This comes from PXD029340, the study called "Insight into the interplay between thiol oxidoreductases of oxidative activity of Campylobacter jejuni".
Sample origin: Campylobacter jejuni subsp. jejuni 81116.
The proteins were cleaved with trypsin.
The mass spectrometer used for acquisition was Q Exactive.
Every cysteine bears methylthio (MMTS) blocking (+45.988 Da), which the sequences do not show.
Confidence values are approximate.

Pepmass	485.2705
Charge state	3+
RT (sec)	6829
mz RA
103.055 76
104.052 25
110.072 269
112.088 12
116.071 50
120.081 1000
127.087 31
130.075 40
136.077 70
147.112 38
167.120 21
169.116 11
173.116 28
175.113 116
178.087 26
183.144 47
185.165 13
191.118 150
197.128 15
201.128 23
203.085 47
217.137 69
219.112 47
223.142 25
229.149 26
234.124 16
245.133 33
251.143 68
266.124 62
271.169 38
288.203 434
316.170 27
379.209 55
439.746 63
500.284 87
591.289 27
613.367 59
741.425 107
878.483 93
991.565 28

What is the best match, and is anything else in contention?
FAMLLHQIPDLR (99%)

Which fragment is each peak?
288.203 is y2 | 500.284 is y4 | 613.367 is y5 | 741.425 is y6 | 878.483 is y7 | 439.746 is y7^2 | 991.565 is y8 | 219.112 is b2 | 191.118 is a2 | 203.085 is internal-AM | 217.137 is internal-ML-CO | 245.133 is internal-ML | 266.124 is internal-HQ | 316.170 is internal-AML | 379.209 is internal-LHQ | 104.052 is imm. M | 110.072 is imm. H | 112.088 is imm. R-NH3 | 120.081 is imm. F

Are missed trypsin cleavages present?
None present.